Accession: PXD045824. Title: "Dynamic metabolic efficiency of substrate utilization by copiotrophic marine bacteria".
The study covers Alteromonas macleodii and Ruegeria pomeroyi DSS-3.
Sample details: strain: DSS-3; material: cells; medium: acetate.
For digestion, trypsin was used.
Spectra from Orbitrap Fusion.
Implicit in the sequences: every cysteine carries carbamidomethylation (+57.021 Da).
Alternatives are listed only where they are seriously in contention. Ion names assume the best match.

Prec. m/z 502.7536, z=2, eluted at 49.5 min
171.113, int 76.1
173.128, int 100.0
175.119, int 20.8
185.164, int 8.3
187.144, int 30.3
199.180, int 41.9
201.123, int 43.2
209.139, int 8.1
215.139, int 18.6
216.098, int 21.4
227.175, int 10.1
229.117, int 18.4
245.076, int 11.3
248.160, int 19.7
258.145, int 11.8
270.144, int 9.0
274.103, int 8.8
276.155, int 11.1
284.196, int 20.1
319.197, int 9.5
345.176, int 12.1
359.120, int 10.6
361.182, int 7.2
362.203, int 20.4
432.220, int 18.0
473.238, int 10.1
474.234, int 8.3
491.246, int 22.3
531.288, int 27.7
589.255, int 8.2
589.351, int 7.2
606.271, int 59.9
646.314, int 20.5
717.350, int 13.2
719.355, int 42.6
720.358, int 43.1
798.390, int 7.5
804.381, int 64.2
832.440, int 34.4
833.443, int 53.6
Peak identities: y1 +R 175.119, y3 +GE 361.182, y4 +A 432.220, y5 +V 531.288, y6 +D 646.314, y7 +A 717.350, y8 +S 804.381, b2 +SL 201.123, b3-18 270.144, a2 173.128, internal-SAD 274.103
Possible sequences:
1. SLSADVAGER	very strong
PTMs: none
Chemical formula: C40H69N13O17
Calculated monoisotopic mass: 1003.4934 Da
Mass error: -0.8 ppm
Backbone bonds with an ion: 7 of 9
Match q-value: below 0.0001
From protein: Glycolipid-binding domain-containing protein (SPO0134, Q5LWT3)
Protein positions: 61-70
Observed mass: 1003.493 Da
Order not shown by the fragments: S1-L2, G8-E9
Probable co-eluting peptide: AVLIDENTK, charge 2, m/z 501.77; its peaks: b2 171.113, y2 248.160, b3 284.196, y3 362.203, y4 491.246, y5 606.271, y6 719.355, y7 832.440